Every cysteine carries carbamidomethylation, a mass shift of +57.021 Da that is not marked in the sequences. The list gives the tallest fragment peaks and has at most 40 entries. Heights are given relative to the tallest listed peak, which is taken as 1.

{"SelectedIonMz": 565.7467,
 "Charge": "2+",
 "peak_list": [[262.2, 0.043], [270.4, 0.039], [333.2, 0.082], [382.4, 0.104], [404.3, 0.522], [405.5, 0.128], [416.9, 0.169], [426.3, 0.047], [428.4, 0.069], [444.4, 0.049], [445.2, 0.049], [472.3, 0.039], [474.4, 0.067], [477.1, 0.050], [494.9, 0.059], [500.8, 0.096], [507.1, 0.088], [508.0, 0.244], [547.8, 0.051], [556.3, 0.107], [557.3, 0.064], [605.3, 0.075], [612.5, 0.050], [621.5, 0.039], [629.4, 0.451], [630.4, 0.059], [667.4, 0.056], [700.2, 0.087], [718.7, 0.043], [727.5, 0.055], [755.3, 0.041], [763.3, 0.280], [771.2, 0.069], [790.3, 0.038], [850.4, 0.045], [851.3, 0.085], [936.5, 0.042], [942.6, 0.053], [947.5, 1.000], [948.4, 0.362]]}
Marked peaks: y(2) +SR (262.2), y(3) +A (333.2), y(4) +A (404.3), y(7) +PFD (763.3), y(7)^2+ (382.4), b(6) (727.5), y(8)-98^2+ (416.9), b(3)-98 (270.4), b(6)-98 (629.4), b(7)-98 (700.2), b(8)-98 (771.2), b(8)-18 (851.3), y(4) 13C (405.5), b(6)-98 13C (630.4)
Proposed peptide: LSS[+79.9663]PFDAASR
Estimated confidence: medium, 70%
Other contenders: LS[+79.9663]SPFDAASR - very low, 25%
Same sequence; the site is what is uncertain.

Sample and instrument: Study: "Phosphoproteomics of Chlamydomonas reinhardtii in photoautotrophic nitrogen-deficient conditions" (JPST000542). The study asks which phosphorylation events depend on the kinase TAR1 in Chlamydomonas reinhardtii under photoautotrophic nitrogen-deficient conditions with air containing 5% CO2. Wild type, the tar1-1 mutant and a third line (C1, probably a complemented line) were sampled at 0, 0.5 and 6 h, with four replicates each, for phosphoproteomics. The sample: organism: Chlamydomonas reinhardtii; material: cells; genotype: tar1-1 mutant; medium: photoautotrophic, nitrogen-deficient, air with 5% CO2. The proteins had been digested by trypsin. The peptides were measured on LTQ Orbitrap. MS2 resolution: low (0.5 m/z tolerance).